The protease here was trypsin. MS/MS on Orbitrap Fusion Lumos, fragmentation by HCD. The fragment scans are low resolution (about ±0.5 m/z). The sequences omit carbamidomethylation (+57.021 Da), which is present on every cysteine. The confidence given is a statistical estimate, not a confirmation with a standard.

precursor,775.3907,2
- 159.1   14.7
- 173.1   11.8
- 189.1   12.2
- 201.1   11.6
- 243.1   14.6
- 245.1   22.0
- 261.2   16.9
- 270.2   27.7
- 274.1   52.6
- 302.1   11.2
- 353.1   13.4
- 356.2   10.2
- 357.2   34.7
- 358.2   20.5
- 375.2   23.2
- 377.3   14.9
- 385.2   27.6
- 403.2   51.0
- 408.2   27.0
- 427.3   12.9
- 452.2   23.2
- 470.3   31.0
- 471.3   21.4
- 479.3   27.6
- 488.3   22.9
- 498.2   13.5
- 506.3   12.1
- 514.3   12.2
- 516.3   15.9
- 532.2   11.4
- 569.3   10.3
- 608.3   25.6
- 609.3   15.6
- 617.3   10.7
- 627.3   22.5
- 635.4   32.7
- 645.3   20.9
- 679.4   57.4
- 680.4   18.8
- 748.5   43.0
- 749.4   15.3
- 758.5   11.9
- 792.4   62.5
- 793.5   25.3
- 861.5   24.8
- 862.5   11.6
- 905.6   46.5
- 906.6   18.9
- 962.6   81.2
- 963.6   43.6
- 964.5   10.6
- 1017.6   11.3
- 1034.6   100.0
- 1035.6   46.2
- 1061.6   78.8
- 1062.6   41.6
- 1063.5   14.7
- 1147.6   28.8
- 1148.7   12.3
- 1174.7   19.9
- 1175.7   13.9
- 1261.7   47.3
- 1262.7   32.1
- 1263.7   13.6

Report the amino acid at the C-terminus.
K = lysine.

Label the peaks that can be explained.
- 261.2: y2 +NK
- 408.2: y3 +F
- 479.3: y4 +A
- 608.3: y5 +E
- 679.4: y6 +A
- 792.4: y7 +L
- 905.6: y8 +I
- 1034.6: y9 +E
- 1147.6: y10 +I
- 159.1: b2 +TG
- 274.1: b3 +D
- 403.2: b4 +E
- 516.3: b5 +I
- 645.3: b6 +E
- 758.5: b7 +I
- 243.1: y2-H2O
- 385.2: b4-H2O
- 498.2: b5-H2O
- 627.3: b6-H2O
- 375.2: a4
- 488.3: a5
- 617.3: a6
- 680.4: y6+i
- 793.5: y7+i
- 906.6: y8+i
- 1035.6: y9+i
- 1148.7: y10+i

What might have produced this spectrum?
TGDEIEILAEAFNK (prob. 0.99)

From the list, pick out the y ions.
y2, y3, y4, y5, y6, y7, y8, y9 and y10.

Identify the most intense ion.
m/z 1034.6 is labelled y9, which refers to the last 9 residues (EILAEAFNK), charge 1+.

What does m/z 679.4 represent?
The peak at m/z 679.4 is assigned to y6, which represents the last 6 residues (AEAFNK), charge 1+.

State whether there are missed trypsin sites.
None were missed.